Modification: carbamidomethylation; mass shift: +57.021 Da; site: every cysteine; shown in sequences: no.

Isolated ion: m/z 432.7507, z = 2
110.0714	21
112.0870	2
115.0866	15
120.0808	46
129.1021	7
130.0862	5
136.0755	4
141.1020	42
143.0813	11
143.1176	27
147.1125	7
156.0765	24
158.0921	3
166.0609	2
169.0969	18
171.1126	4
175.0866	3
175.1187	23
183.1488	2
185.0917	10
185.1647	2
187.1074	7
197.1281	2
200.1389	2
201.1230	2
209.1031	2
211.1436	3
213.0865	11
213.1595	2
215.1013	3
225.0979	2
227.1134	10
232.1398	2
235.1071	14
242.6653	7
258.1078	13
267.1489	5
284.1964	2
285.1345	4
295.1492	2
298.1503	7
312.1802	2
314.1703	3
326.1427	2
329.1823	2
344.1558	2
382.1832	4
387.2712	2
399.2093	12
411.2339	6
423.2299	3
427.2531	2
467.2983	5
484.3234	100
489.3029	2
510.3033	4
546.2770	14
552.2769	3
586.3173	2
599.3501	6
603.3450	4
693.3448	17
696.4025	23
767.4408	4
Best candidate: PAPDPLVR
Match confidence: 99%
Precursor mass error: +0.4 ppm
Bonds covered: 6 of 7
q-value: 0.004
Measured neutral mass: 863.487 Da
Ions assigned:
m/z 112.0870: imm. R-NH3
m/z 141.1020: a2
m/z 158.0921: y1-NH3
m/z 169.0969: b2
m/z 175.1187: y1
m/z 242.6653: y4^2
m/z 387.2712: y3
m/z 467.2983: y4-NH3
m/z 484.3234: y4
m/z 599.3501: y5
m/z 696.4025: y6
m/z 767.4408: y7

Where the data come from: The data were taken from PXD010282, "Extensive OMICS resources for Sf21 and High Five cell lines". Species in the dataset: Spodoptera frugiperda and Trichoplusia ni. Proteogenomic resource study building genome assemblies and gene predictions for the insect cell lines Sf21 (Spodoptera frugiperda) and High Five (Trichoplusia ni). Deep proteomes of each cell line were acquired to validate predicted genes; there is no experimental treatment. Conditions of this sample: strain: Sf21; material: cells; extract: tryptic peptides, high pH reversed-phase prefractionated; method: MaxQuant Andromeda peak list, HCD FTMS. Cleaved with trypsin. The peak lists were processed by MaxQuant, which moves fragments of known charge to their 1+ m/z.